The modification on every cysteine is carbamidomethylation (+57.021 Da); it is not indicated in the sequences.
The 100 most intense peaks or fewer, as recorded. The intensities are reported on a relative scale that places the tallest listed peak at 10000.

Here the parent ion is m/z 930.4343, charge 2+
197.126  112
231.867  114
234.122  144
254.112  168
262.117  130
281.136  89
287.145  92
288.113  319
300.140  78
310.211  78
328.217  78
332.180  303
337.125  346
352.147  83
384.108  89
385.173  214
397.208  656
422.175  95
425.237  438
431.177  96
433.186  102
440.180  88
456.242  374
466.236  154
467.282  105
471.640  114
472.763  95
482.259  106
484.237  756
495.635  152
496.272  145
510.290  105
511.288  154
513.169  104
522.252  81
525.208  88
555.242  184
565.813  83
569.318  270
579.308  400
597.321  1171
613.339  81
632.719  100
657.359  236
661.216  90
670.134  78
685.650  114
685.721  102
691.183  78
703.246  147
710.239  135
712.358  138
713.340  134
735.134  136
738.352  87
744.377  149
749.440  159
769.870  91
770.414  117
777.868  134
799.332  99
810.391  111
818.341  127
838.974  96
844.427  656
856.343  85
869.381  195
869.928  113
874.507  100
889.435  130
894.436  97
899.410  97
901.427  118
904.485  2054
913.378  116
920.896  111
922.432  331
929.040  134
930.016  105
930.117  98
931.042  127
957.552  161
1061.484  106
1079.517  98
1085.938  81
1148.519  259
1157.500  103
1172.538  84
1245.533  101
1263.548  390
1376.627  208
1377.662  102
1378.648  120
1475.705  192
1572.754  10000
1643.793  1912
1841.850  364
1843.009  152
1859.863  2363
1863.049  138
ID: DTAPVLDSDGS[Dehydrated]YFIYSK 0.75; alternatively DTAPVLDSD[Dehydrated]GSYFIYSK 0.10
The site of the modification is ambiguous.
Neutral mass: 1858.854 Da
What each peak is for the first candidate:
int PV 197.126
b3 288.113
int PVL 310.211
b4 385.173
y3 397.208
int PVLD 425.237
int LDSD 431.177
a5 456.242
b5-H2O 466.236
b5 484.237
y4 510.290
y9-H2O²⁺ 522.252
b6-H2O 579.308
b6 597.321
y5 657.359
b7 712.358
y13²⁺ 738.352
y14-H2O²⁺ 777.868
y7 889.435
y9 1061.484
y10 1148.519
y11-H2O 1245.533
y11 1263.548
y12 1376.627
y13 1475.705
y14 1572.754
y15 1643.793
prec 1859.863

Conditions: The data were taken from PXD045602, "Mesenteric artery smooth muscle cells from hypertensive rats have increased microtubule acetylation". Sample source (organism): Rattus norvegicus. Conditions of this sample: material: mesenteric artery; extract: anti-acetylated tubulin immunoprecipitation, trypsin and Glu-C digest. Enzyme used for proteolysis: trypsin. Instrument = timsTOF Pro. Where isotope peaks gave a fragment's charge, it was converted to its singly charged m/z.